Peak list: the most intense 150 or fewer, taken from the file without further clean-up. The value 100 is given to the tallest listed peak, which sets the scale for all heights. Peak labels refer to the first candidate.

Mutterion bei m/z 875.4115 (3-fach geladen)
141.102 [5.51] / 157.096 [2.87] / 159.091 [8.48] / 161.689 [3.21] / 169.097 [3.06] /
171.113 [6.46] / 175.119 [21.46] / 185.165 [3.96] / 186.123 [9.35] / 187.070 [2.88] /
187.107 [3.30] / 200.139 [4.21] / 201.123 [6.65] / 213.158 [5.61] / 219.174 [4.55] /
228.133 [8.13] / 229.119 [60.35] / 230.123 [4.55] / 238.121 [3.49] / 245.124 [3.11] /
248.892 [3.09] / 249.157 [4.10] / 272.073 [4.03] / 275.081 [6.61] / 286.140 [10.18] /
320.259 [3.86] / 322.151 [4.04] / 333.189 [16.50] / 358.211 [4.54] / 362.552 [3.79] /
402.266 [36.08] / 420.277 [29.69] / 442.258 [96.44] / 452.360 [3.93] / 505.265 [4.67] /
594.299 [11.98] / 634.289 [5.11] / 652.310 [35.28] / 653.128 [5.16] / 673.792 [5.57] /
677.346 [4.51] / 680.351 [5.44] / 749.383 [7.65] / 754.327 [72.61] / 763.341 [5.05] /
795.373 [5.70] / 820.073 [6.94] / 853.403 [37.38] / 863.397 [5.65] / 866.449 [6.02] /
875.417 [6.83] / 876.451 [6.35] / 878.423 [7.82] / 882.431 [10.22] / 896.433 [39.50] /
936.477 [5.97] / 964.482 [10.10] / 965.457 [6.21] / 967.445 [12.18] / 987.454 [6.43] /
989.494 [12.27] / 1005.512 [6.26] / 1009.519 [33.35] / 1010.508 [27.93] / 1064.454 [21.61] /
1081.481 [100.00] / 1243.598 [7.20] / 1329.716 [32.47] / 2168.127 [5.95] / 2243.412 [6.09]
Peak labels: 175.12: y1 +R, 594.30: y5, 754.33: y6 +C[Carbamidomethyl], 853.40: y7 +V, 967.45: y8 +N, 1081.48: y9 +N, 186.12: b1 +[Carbamidomethyl]-K, 333.19: b2 +F, 652.31: b5 +STM, 896.43: b7 +PF, 1009.52: b8 +L, 505.27: b8^2, 245.12: y2-17, 1064.45: y9-17, 878.42: b7-18, 875.42: precursor^3, 200.14: int NI-28, 228.13: int NI, 275.08: int C[Carbamidomethyl]N, 358.21: int PFL
Proposed peptides:
- [Carbamidomethyl]-KFSTMPFLFC[Carbamidomethyl]NINNVC[Carbamidomethyl]NFASR (moderate)
- K[Carbamidomethyl]FSTMPFLFC[Carbamidomethyl]NINNVC[Carbamidomethyl]NFASR (very weak)
Positional isomers that this scan does not fully resolve.
Taxon: Homo sapiens

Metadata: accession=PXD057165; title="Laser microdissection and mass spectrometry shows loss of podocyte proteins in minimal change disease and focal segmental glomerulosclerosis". Species of origin: Homo sapiens. FFPE kidney sections on PEN slides, deparaffinized; glomeruli laser-microdissected; proteins extracted by heating at 98°C in Tris/zwittergent, reduced with TCEP, alkylated with iodoacetamide, digested with trypsin/LysC; label-free LC-MS/MS on Q Exactive. The sample: material: kidney glomeruli (laser-microdissected, FFPE biopsy); clinical group: control (time zero kidney transplant). The proteins were cleaved with trypsin. Which instrument? Q Exactive.